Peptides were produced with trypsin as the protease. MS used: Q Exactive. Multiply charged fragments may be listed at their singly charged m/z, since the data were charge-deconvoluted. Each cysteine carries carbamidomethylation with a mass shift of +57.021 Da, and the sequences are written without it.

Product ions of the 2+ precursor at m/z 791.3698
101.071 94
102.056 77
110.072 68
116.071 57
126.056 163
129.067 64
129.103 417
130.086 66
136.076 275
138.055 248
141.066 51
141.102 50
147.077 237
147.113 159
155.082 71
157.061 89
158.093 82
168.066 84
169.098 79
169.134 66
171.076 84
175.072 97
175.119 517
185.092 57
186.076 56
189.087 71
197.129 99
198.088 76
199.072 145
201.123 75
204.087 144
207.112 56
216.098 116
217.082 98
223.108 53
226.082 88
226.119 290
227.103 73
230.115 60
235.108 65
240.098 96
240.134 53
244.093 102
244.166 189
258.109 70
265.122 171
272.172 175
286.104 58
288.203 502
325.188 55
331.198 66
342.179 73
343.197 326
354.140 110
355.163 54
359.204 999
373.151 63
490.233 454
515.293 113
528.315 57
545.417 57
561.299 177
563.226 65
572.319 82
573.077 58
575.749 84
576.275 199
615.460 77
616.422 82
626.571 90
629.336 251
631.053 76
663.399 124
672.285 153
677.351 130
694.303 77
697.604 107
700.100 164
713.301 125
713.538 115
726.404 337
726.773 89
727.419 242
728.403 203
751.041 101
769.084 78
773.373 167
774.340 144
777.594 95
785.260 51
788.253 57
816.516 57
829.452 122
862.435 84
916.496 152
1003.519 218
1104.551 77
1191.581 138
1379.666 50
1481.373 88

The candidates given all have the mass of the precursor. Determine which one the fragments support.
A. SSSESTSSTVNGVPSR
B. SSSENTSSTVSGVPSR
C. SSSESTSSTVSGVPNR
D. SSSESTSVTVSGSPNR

(A)
Number of matched b and y ions: 11 for A, 5 for B, 9 for C and 6 for D.

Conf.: 99%
Interpreted peaks: {"imm E": 102.06, "a2": 147.08, "b2-H2O": 157.06, "y1-NH3": 158.09, "b2": 175.07, "y1": 175.12, "b3-H2O": 244.09, "y3-NH3": 342.18, "y3": 359.20, "y5": 515.29, "y6": 629.34, "y7": 728.40, "y8": 829.45, "y9": 916.50, "y10": 1003.52, "y11": 1104.55, "y12": 1191.58}